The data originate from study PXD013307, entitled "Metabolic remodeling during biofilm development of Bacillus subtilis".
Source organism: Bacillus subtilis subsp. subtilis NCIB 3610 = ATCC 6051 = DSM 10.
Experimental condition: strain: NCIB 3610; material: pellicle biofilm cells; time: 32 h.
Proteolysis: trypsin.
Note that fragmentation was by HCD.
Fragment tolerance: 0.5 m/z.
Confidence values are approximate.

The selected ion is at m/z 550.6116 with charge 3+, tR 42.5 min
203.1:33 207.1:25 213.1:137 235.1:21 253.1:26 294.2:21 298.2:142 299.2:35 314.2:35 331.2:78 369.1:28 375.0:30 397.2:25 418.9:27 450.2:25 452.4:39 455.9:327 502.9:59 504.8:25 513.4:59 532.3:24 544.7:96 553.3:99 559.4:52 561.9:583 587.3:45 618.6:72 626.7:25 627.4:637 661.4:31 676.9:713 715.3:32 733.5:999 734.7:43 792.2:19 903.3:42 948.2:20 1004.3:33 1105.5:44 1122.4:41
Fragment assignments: 294.2 (y4++); 369.1 (b4-NH3); 450.2 (y3); 452.4 (y7++); 502.9 (y8++); 532.3 (b10++); 544.7 (p-H2O+++); 559.4 (y9++); 587.3 (y4); 715.3 (y5); 903.3 (y7); 1004.3 (y8)
Proposed sequence: QAVSFLTGMQHQFR 90%
Calculated mass: 1648.8144 Da
Error: -0.9 ppm
Matched intensity: 10%
Cleavages seen: 6 of 13
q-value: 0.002
Source protein: Plipastatin synthase subunit C (ppsC, P39847)
Position in protein: 628-641
Precursor neutral mass: 1648.813 Da